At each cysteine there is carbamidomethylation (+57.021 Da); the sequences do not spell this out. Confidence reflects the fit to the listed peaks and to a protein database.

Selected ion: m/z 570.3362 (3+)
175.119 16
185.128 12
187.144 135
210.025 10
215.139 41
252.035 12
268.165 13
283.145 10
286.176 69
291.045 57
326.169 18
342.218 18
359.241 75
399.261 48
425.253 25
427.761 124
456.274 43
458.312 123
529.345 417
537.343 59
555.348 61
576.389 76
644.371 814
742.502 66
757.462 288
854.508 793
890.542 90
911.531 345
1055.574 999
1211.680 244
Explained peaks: 175.119 y1 +R | 359.241 y3 +AL | 458.312 y4 +V | 529.345 y5 +A | 644.371 y6 +D | 757.462 y7 +L | 854.508 y8 +P | 427.761 y8++ | 911.531 y9 +G | 456.274 y9++ | 1055.574 y11 +GS | 1211.680 y13 +GV | 215.139 b2 +TI | 286.176 b3 +A | 399.261 b4 +L | 555.348 b6 +VG | 342.218 y3-NH3 | 268.165 b3-H2O | 537.343 b6-H2O | 187.144 a2 | 185.128 int IA | 326.169 int PLD
Possible peptides:
  TIALVGVGSGPLDAVALR, almost certain
Mods: none
Chemical formula: C76H133N21O23
Calculated mass: 1707.9883 Da
Mass error: -0.9 ppm
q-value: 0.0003
Source protein: Probable cytosol aminopeptidase (pepA, A0AAI8ZIF5)
Neutral mass: 1707.987 Da
Order not fixed by the main ion series: T1-I2, G8-S9, A16-L17

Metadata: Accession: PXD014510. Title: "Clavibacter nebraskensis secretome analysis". The sample analysed here came from Clavibacter nebraskensis NCPPB 2581. Sample details: material: bacterial secretome; strain: DOAB232 (weakly aggressive); medium: tomato xylem sap (non-host). Proteolytic enzyme: trypsin. Run on Q Exactive.